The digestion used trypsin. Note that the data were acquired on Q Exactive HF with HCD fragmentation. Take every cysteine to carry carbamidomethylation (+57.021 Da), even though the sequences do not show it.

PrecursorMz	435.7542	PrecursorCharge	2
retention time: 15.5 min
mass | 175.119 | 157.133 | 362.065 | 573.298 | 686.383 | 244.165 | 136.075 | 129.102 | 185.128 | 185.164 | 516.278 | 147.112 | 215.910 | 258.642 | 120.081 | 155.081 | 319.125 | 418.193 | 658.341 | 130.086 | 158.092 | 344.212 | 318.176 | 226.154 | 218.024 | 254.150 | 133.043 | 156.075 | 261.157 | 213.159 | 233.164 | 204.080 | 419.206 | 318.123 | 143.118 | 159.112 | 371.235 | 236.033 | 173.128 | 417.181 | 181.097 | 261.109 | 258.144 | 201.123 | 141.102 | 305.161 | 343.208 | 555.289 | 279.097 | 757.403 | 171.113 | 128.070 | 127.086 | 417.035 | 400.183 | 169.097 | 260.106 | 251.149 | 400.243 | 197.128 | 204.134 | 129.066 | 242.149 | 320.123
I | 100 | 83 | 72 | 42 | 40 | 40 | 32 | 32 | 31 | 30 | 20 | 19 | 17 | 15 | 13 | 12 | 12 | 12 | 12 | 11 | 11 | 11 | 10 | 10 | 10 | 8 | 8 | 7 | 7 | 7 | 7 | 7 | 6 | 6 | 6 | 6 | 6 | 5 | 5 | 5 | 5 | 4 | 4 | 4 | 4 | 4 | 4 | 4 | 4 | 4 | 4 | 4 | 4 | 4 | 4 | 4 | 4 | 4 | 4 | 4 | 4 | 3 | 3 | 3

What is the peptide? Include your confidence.
AILGPTGGGK - 99%

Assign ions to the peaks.
  129.10 y1-H2O
  130.09 y1-NH3
  147.11 y1
  157.13 a2
  185.13 b2
  204.13 y2
  258.64 y6^2
  261.16 y3
  318.18 y4
  516.28 y6
  555.29 y7-H2O
  573.30 y7
  686.38 y8

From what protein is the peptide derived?
Broad substrate specificity ATP-binding cassette transporter ABCG2 (Abcg2, Q7TMS5), residues 76 to 85.